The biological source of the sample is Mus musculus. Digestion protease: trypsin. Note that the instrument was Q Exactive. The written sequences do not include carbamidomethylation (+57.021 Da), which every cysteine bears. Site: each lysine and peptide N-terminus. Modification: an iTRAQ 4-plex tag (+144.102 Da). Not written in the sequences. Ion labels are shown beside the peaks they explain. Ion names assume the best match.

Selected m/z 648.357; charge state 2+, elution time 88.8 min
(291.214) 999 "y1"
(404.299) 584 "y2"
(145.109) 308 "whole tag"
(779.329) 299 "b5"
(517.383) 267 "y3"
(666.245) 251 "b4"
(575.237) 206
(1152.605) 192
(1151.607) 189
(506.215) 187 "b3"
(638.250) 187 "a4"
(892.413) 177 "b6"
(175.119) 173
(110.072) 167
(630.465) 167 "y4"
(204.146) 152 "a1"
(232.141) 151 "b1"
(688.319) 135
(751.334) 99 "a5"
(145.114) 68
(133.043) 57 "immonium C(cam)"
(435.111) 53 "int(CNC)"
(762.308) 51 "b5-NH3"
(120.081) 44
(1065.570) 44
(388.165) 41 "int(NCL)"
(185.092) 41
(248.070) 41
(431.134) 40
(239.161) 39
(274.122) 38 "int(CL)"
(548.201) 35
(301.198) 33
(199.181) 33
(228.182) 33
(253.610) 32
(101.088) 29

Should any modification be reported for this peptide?
None.

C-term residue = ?
Lysine, i.e. K.

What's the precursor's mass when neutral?
Take the m/z, subtract 1.00728, multiply what remains by 2, and you get 1294.699 Da.

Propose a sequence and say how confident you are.
SCNCLLLK, confident, 99%

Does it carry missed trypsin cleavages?
None were missed.